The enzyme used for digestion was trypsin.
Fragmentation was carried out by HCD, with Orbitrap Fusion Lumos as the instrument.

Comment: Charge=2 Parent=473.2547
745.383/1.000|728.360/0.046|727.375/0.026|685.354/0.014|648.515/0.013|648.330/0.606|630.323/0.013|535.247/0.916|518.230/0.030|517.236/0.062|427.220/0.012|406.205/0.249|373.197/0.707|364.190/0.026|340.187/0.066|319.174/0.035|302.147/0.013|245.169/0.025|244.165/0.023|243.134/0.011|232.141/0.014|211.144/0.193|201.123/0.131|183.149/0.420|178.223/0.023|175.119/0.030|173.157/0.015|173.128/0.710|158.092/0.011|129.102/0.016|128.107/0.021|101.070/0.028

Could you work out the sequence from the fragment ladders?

Precursor m/z 473.2547 at 2+ works out to 944.495 Da neutral mass.

The y ions, taken from the C-terminus, build up from water plus a proton (19.018):
y1 175.119: +156.101 = R
y2 232.141: +57.022 = G
y3 319.174: +87.033 = S
y4 406.205: +87.031 = S
y5 535.247: +129.042 = E
y6 648.330: +113.083 = L/I
y7 745.383: +97.053 = P
The gap from the last y ion to the whole peptide (MH+) is 200.12, which corresponds to maybe L/I + S, or T + V; order not shown

So far the sequence reads {200.12}PLESSGR, with masses in place of the unread parts. I and L are not distinguished.

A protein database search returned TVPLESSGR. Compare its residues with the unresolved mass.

The gap of 200.12 is TV, calculated 200.116.
The whole peptide comes to 944.493 Da, against 944.495 measured.

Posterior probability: 0.99
Peaks accounted for: 745.383 = y7, 535.247 = y5, 173.128 = a2, 373.197 = y7^2, 648.330 = y6, 183.149 = internal-PL-28, 406.205 = y4, 211.144 = internal-PL, 201.123 = b2, 340.187 = internal-PLE, 517.236 = y5-18, 728.360 = y7-17, 319.174 = y3, 175.119 = y1, 727.375 = y7-18, 364.190 = y7-18^2, 232.141 = y2, 630.323 = y6-18, 302.147 = y3-17, 427.220 = internal-PLES, 243.134 = internal-LE, 158.092 = y1-17